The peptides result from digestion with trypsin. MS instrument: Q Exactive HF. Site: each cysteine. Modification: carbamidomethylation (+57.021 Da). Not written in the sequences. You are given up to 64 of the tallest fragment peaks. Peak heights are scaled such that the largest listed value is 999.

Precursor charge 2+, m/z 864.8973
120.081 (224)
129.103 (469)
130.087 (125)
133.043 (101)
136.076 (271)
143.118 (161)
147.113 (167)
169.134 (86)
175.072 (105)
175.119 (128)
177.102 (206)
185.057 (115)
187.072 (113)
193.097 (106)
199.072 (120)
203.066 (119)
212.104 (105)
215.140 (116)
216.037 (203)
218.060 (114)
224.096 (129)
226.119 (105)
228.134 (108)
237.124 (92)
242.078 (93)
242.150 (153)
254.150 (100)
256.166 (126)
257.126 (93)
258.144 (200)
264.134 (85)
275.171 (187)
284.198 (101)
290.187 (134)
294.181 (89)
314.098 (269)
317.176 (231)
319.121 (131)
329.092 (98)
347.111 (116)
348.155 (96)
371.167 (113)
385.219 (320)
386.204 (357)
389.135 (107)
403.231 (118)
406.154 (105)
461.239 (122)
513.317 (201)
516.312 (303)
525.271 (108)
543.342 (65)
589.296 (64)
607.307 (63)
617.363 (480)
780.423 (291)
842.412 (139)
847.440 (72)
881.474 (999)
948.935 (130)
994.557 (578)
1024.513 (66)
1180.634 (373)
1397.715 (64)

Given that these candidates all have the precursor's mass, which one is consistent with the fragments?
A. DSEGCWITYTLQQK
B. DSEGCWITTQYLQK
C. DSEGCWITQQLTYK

DSEGCWITYTLQQK, choice A. Count the b and y ions that match: 11 for A, 9 for B and 8 for C.

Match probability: 0.99
Marked peaks:
129.103	y1-H2O
130.087	y1-NH3
133.043	immonium C(cam)
136.076	immonium Y
147.113	y1
175.072	a2
185.057	b2-H2O
187.072	internal-EG
203.066	b2
215.140	internal-IT
218.060	internal-GC
242.150	internal-LQ
257.126	internal-QQ
258.144	y2-NH3
275.171	y2
314.098	b3-H2O
385.219	y3-H2O
386.204	y3-NH3
389.135	b4
403.231	y3
516.312	y4
617.363	y5
780.423	y6
881.474	y7
994.557	y8
1180.634	y9